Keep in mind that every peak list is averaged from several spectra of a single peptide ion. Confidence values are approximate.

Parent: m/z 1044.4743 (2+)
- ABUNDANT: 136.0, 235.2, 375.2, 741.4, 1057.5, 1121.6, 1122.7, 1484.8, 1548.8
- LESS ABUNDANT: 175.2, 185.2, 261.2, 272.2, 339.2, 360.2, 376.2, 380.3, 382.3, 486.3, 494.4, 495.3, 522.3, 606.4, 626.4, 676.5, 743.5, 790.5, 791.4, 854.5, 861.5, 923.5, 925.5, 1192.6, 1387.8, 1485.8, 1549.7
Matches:
1. AYFSAPSGDAPVALDMGSM[+15.9949]GK [probable]
Molecular formula: C90H138N22O31S2 | Theoretical neutral mass: 2086.9340 Da | Matched intensity: 58% | Order taken from the database: A1-Y2, S4-A5, P6-D9, P11-V12, G17-K21
Fragment assignments: Y immonium (136.0); b2 (235.2); b3 (382.3); y5 (495.3); b5-H2O (522.3); y6 (626.4); y7 (741.4); y8 (854.5); y9 (925.5); y11 (1121.6); y11 isotope (1122.7); y12 (1192.6); y16 (1548.8); y16 isotope (1549.7)

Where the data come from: The sample under study is from Zea mays. How were the ions fragmented? By HCD. MS2 resolution: low (0.5 m/z tolerance).